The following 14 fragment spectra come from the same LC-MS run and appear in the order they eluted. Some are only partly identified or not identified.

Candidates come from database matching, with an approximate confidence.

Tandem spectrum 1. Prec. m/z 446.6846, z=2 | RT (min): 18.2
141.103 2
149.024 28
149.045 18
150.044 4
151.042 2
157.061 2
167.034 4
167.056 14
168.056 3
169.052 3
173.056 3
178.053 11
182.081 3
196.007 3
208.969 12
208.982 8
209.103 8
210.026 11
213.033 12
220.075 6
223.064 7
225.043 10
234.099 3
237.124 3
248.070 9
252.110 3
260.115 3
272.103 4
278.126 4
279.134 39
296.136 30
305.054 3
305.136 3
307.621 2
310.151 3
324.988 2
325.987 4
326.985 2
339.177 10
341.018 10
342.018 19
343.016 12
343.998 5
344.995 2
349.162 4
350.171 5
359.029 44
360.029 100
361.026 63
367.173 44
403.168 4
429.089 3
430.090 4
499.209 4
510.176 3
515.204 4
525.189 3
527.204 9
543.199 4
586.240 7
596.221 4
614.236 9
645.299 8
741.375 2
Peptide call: SC(cam)GTHAPY
Posterior probability: 60%
Fragment matches: y1 182.081, y2 279.134, y3 350.171, y6 645.299, y7^2 403.168, b2 248.070, b5 543.199, b5^2 272.103, b6 614.236, b6^2 307.621, b5-H2O 525.189, b6-H2O 596.221, a2 220.075, a5 515.204, a6 586.240

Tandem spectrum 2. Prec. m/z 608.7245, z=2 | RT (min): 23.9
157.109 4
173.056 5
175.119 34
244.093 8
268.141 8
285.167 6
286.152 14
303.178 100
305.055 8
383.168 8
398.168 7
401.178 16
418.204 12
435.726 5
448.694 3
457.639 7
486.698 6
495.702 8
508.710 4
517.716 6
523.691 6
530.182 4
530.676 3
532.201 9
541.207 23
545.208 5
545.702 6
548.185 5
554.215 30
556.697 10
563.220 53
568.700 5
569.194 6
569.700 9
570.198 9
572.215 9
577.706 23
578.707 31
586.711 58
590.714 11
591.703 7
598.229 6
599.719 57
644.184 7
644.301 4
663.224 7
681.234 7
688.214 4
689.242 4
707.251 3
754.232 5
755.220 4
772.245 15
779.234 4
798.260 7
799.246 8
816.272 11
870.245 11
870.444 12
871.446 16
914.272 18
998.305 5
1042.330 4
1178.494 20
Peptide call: C(cam)C(cam)TLPEDQR plus a calcium ion in place of two protons (+37.947 Da), site not determined
Posterior probability: 90%
Fragment matches: y1 175.119, y2 303.178, y3 418.204, y6^2 398.168, y7^2 448.694, b6 799.246, b7 914.272, b8 1042.330, y1-H2O 157.109, y2-H2O 285.167, y2-NH3 286.152, y3-NH3 401.178, precursor-H2O^2 599.719

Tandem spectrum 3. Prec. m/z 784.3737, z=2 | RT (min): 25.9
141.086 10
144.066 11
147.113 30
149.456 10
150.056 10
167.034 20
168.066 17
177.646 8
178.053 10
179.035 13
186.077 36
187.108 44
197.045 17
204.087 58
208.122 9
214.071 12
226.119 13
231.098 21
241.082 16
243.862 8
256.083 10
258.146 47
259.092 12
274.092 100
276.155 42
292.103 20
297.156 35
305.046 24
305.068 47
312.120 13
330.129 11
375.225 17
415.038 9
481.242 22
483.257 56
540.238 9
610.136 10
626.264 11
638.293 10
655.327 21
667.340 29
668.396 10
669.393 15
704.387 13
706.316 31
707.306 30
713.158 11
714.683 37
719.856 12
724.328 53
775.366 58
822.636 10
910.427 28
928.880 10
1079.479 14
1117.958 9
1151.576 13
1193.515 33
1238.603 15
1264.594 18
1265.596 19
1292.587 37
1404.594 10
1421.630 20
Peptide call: EEASSTGRNFNVEK
Posterior probability: 99%
PTMs: none | Elemental formula: C64H102N20O26 | Calculated mass: 1566.7274 Da | Residues whose order the peaks leave open: S5-F10
Fragment matches: y1 147.113, y2 276.155, y3 375.225, y10 1151.576, y11 1238.603, y12^2 655.327, y13^2 719.856, b2 259.092, b3 330.129, b10 1079.479, b10^2 540.238, b11 1193.515, b12 1292.587, b13 1421.630, y2-H2O 258.146, b2-H2O 241.082, b3-H2O 312.120, b12-NH3^2 638.293, b13-NH3 1404.594, a2 231.098, a12 1264.594, precursor-H2O^2 775.366, a12+i 1265.596

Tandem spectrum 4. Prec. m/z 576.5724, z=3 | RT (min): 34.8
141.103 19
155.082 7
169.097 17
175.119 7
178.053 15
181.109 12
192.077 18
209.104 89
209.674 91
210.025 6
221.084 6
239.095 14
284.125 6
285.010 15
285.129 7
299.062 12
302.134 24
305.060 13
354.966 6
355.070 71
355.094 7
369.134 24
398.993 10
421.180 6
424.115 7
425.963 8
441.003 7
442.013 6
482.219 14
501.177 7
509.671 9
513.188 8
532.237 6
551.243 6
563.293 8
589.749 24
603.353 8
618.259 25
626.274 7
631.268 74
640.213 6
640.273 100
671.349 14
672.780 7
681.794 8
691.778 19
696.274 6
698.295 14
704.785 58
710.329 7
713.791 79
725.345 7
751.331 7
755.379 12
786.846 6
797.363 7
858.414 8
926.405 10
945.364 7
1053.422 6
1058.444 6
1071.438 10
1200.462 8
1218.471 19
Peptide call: AHC(cam)LSEVEHDTM(ox)PAD
Posterior probability: 99%
PTMs: carbamidomethylation on C3 and oxidation on M12 | Elemental formula: C69H106N20O28S2 | Calculated mass: 1726.6927 Da | Residues whose order the peaks leave open: A1-H2, P13-D15
Fragment matches: y3 302.134, b2 209.104, b3 369.134, b4 482.219, b5^2 285.129, b6 698.295, b7 797.363, b8 926.405, b9^2 532.237, b10^2 589.749, b11^2 640.273, b12^2 713.791, y3-H2O 284.125, b5-H2O 551.243, b11-H2O^2 631.268, b12-H2O^2 704.785, a2 181.109, internal PA-CO 141.103, internal PA 169.097, internal HDTM(ox) 501.177

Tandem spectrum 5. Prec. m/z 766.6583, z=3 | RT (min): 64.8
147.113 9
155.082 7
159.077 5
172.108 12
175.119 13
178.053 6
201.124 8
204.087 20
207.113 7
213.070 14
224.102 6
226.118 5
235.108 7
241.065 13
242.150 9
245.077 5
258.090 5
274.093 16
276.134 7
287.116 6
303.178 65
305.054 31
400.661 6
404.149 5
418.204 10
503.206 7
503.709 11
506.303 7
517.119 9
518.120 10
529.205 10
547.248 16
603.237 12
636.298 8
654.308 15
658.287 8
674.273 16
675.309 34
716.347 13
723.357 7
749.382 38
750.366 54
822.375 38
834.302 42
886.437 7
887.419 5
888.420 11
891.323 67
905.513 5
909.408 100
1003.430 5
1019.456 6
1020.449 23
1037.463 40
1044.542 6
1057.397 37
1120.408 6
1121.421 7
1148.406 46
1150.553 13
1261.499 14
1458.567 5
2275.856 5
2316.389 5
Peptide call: C(pyrocam)PPGAHAC(cam)GPC(cam)LQSFQEDQR
Posterior probability: 75%
Fragment matches: y1 175.119, y2 303.178, y3 418.204, y4 547.248, y5 675.309, y6 822.375, y7 909.408, y8 1037.463, y9 1150.553, b2 241.065, b6 603.237, b7 674.273, b8 834.302, b9 891.323, b11 1148.406, b12 1261.499, y5-NH3 658.287, y8-H2O 1019.456, y8-NH3 1020.449, b14-H2O 1458.567, a2 213.070, a11 1120.408, internal PG 155.082, internal SF-CO 207.113, internal PGA 226.118, internal SF 235.108, internal LQ 242.150, internal ED 245.077, internal PC(cam) 258.090, internal FQ 276.134, a11+i 1121.421

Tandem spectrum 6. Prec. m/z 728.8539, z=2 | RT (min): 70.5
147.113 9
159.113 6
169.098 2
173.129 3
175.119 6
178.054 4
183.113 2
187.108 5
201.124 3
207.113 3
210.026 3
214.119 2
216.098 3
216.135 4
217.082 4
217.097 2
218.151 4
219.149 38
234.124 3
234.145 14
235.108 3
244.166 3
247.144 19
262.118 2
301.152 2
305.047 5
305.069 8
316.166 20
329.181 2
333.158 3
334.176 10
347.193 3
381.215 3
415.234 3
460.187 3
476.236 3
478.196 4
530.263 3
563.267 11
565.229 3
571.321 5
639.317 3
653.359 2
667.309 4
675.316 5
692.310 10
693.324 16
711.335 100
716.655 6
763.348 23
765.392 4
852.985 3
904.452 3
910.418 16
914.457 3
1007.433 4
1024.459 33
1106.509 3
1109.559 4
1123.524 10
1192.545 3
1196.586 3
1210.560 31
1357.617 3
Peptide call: VFSVNFAESEEAK
Posterior probability: 99%
PTMs: none | Elemental formula: C65H97N15O23 | Calculated mass: 1455.6882 Da | Residues whose order the peaks leave open: none
Fragment matches: y1 147.113, y2 218.151, y3 347.193, y4 476.236, y5 563.267, y6 692.310, y7 763.348, y8 910.418, y9 1024.459, y10 1123.524, y11 1210.560, y12 1357.617, b2 247.144, b3 334.176, b7 765.392, y2-NH3 201.124, y3-H2O 329.181, y9-NH3 1007.433, y10-NH3 1106.509, y11-H2O 1192.545, b3-H2O 316.166, b4-H2O 415.234, b5-NH3 530.263, a2 219.149, internal SV-CO 159.113, internal SV-H2O 169.098, internal SV 187.108, internal FS-CO 207.113, internal VN 214.119, internal ES 217.082, internal FS-H2O 217.097, internal NF-CO 234.124, internal FS 235.108, internal NF 262.118, internal SVN 301.152, internal NFA 333.158

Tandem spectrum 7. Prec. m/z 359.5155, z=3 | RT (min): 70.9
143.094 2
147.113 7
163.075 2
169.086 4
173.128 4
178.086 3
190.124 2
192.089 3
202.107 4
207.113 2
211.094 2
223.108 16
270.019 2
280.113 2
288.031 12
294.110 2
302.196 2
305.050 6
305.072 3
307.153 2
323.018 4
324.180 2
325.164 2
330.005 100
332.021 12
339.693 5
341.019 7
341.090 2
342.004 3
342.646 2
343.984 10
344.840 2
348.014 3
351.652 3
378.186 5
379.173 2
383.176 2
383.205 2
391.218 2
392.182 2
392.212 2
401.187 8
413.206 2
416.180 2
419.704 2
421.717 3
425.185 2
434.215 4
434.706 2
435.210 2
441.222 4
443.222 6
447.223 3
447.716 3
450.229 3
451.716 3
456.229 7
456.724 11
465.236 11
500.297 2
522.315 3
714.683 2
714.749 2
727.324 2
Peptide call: unassigned

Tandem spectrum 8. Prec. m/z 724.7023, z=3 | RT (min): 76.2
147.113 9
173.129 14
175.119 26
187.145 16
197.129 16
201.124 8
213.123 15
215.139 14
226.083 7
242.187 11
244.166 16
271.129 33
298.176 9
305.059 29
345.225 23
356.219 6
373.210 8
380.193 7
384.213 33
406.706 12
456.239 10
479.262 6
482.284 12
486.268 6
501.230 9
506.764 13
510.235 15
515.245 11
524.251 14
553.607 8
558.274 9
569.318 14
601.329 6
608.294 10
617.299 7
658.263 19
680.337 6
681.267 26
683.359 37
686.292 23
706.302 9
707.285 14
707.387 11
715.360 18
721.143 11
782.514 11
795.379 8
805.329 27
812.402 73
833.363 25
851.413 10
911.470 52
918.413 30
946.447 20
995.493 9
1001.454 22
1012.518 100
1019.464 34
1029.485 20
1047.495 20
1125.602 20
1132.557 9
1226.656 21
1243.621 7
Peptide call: M(ox)RPSTD(-h2o)FLTITVENSHGLR
Posterior probability: 45%
Lower-ranked matches: M(ox)RPS(-h2o)TDFLTITVENSHGLR [20%]; M(ox)RPST(-h2o)DFLTITVENSHGLR [15%]
The site of the modification is ambiguous.
Fragment matches (top candidate): y1 175.119, y3 345.225, y4 482.284, y5 569.318, y6 683.359, y7 812.402, y7^2 406.706, y8 911.470, y8^2 456.239, y9 1012.518, y9^2 506.764, y10 1125.602, y11 1226.656, b6 686.292, b7 833.363, b8 946.447, b9 1047.495, b9^2 524.251, y7-NH3 795.379, y9-NH3 995.493, b9-H2O 1029.485, b9-H2O^2 515.245, b11-H2O 1243.621, internal TV-CO 173.129, internal LT-CO 187.145, internal LT-H2O 197.129, internal TV 201.124, internal LT 215.139

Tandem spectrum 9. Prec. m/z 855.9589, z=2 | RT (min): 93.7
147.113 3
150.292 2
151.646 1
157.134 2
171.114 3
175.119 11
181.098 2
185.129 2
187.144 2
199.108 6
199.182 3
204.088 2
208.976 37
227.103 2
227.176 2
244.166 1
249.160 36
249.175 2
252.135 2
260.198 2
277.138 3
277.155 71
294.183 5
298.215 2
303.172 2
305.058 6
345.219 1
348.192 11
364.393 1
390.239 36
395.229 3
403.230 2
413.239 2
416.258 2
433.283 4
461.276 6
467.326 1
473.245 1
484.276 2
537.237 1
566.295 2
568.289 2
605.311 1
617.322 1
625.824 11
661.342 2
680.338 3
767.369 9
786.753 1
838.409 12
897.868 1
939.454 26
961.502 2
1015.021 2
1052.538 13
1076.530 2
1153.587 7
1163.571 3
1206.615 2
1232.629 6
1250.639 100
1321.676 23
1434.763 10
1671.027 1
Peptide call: IYLAPTLTASNYLDR
Posterior probability: 99%
PTMs: none | Elemental formula: C78H123N19O24 | Calculated mass: 1709.8988 Da | Residues whose order the peaks leave open: I1-Y2, L13-D14
Fragment matches: y1 175.119, y3 403.230, y4 566.295, y5 680.338, y6 767.369, y7 838.409, y8 939.454, y9 1052.538, y10 1153.587, y11 1250.639, y11^2 625.824, y12 1321.676, y12^2 661.342, y13 1434.763, b2 277.155, b3 390.239, b4 461.276, y10-H2O^2 568.289, y11-H2O 1232.629, a2 249.160, a4 433.283, internal LA-CO 157.134, internal PT-CO 171.114, internal PT-H2O 181.098, internal LA 185.129, internal PT 199.108, internal YLA 348.192, internal PTLT 413.239, internal PTLTA 484.276

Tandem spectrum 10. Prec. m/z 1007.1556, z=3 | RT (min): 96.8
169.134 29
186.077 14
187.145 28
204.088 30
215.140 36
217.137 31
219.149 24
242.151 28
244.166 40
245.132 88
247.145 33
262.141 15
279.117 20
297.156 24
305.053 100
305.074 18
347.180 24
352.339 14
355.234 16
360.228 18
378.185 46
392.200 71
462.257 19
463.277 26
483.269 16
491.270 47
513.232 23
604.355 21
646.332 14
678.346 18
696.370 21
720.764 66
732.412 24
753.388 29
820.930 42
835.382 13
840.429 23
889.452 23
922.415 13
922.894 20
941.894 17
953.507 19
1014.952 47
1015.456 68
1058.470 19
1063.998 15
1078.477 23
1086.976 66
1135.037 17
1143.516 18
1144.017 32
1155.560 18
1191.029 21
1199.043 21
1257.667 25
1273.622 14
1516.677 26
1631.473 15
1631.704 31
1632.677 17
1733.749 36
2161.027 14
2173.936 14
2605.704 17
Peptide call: IMFVLQIGSPAQTDSC(cam)NSDLSGPHTVDK with an M+2 precursor
Posterior probability: 99%
PTMs: carbamidomethylation on C16 | Elemental formula: C128H205N35O45S2 | Calculated mass: 3016.4270 Da | Residues whose order the peaks leave open: I1-M2, P10-T13, S15-N17, S18-D19, P23-H24, T25-V26, D27-K28
Fragment matches: y2 262.141, y4 462.257, y6 696.370, y7 753.388, y8 840.429, y9 953.507, y11 1155.560, y14 1516.677, y15 1631.704, y19^2 1014.952, y20^2 1058.470, y21^2 1086.976, y22^2 1143.516, b2 245.132, b3 392.200, b4 491.270, b5 604.355, b6 732.412, y23-NH3^2 1199.043, a2 217.137, a4 463.277, internal PAQ 297.156, internal LQI 355.234, internal FVL 360.228, internal MFV 378.185, internal PAQTD 513.232, y19^2+i 1015.456, y22^2+i 1144.017

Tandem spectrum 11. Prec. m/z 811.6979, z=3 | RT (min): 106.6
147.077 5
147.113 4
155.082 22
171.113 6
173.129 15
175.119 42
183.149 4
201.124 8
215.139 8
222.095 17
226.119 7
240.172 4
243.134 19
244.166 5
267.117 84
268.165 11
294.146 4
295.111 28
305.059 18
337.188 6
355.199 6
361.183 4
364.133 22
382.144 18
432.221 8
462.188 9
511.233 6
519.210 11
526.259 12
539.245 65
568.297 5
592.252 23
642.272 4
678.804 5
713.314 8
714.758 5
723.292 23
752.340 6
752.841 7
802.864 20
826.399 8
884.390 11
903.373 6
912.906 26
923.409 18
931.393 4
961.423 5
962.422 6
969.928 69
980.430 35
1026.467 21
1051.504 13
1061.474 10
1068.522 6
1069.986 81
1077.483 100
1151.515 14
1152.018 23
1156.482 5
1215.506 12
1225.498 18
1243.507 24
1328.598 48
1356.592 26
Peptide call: none found

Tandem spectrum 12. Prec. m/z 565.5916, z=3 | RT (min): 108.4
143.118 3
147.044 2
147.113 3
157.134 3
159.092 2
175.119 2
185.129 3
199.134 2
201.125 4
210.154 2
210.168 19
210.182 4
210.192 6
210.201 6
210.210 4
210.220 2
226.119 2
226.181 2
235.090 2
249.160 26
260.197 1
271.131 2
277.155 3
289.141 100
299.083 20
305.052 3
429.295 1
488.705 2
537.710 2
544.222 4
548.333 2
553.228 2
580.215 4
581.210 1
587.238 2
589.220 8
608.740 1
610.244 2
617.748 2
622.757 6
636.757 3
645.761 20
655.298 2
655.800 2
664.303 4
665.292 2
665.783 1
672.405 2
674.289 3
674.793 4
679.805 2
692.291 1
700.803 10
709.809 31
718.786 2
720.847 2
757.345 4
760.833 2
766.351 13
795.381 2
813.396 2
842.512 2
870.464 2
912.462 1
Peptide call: YIALEEWAGC(cam)FGIK plus a calcium ion in place of two protons (+37.947 Da), site not determined
Posterior probability: 90%
Fragment matches: y1 147.113, y2 260.197, y9^2 553.228, y10^2 617.748, y11^2 674.289, y12^2 709.809, y13^2 766.351, b2 277.155, y9-H2O^2 544.222, y10-H2O^2 608.740, y11-NH3^2 665.783, y12-H2O^2 700.803, y13-H2O^2 757.345, a2 249.160, W immonium 159.092, y11^2+i 674.793

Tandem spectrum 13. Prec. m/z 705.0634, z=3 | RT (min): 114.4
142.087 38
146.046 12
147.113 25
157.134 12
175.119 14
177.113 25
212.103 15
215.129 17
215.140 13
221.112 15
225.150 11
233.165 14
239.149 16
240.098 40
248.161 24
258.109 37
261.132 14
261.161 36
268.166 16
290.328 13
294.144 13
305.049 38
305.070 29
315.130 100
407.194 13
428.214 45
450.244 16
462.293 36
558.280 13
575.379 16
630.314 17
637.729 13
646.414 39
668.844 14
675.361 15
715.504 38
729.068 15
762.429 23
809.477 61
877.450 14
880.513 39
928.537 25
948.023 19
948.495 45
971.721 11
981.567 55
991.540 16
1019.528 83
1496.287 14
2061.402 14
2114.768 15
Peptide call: (fo)-ASAGLLGAHAAAITAYALTLTK
Posterior probability: 85%
PTMs: formylation on the N-terminus | Elemental formula: C95H157N25O29 | Calculated mass: 2112.1579 Da | Residues whose order the peaks leave open: A1-A3, L6-A10, T19-L20
Fragment matches: y1 147.113, y2 248.161, y4 462.293, y5 575.379, y6 646.414, y7 809.477, y8 880.513, y9 981.567, y19^2 928.537, b3 258.109, b4 315.130, b5 428.214, b10 877.450, b11 948.495, b12 1019.528, b3-H2O 240.098, a12 991.540, internal IT 215.140, internal TAYA 407.194

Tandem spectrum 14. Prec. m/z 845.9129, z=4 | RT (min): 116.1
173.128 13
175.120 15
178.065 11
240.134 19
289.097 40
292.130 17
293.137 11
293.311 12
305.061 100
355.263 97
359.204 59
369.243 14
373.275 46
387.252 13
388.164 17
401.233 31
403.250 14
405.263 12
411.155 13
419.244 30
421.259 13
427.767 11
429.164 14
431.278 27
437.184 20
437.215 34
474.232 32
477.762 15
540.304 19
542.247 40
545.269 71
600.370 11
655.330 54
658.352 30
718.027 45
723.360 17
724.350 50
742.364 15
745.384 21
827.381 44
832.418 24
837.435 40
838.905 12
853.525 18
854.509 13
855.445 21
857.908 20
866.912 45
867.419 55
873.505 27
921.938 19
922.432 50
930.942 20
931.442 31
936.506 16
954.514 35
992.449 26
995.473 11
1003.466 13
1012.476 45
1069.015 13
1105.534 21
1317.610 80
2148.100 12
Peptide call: DPSELLSIVC(cam)QLYQGTEKPDIC(cam)SSIADSPR with an M+2 precursor
Posterior probability: 95%
PTMs: carbamidomethylation on C10 and carbamidomethylation on C22 | Elemental formula: C143H232N38O52S2 | Calculated mass: 3377.6119 Da | Residues whose order the peaks leave open: D1-E4, C10-Q11, G15-E17, P19-D20, S28-P29
Fragment matches: y1 175.120, y3 359.204, y4 474.232, y5 545.269, y6 658.352, y7 745.384, y8 832.418, y9 992.449, y10 1105.534, y12 1317.610, y13^2 723.360, y16^2 866.912, y17^2 930.942, y18^2 1012.476, y19^2 1069.015, b4 429.164, b5 542.247, b6 655.330, b7 742.364, b8 855.445, b9 954.514, y16-H2O^2 857.908, y17-H2O^2 921.938, y17-NH3^2 922.432, y18-H2O^2 1003.466, b4-H2O 411.155, b7-H2O 724.350, b8-H2O 837.435, b9-H2O 936.506, internal C(cam)Q 289.097, internal YQ 292.130, internal VC(cam)Q 388.164, internal PSELL 540.304, y16^2+i 867.419, y17^2+i 931.442

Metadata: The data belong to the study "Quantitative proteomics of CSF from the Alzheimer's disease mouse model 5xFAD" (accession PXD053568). The analysed material came from Mus musculus. The sample: material: cerebrospinal fluid. Proteins were subjected to digestion with trypsin. MS/MS on Q Exactive HF, fragmentation by HCD.